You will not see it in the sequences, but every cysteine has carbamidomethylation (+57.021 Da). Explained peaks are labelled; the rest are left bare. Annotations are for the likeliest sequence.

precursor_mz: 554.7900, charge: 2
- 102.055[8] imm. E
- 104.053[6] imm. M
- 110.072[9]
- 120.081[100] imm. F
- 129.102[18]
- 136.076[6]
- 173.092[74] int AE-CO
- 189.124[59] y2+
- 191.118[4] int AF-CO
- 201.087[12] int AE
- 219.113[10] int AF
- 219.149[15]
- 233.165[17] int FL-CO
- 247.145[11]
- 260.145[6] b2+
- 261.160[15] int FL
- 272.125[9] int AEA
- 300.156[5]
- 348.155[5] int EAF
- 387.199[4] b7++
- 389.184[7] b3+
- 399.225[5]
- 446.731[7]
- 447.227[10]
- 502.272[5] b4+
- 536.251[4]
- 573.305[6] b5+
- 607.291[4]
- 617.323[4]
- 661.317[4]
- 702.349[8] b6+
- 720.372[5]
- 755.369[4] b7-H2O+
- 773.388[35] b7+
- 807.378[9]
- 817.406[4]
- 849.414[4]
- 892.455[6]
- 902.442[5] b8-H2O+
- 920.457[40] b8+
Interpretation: MKEIAEAFLG (0.99)
Modifications: none; Elemental formula: C50H81N11O15S; Calculated monoisotopic mass: 1107.5634 Da; Intensity explained: 77%; Backbone bonds with an ion: 7 of 9; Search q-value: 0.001; Neutral mass: 1107.565 Da; Peptide ends: one end was not made by the enzyme

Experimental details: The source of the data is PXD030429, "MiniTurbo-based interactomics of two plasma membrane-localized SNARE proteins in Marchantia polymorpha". The analysed material came from Marchantia polymorpha. Proteolytic enzyme: trypsin. MS instrument: Q Exactive | fragmentation: HCD.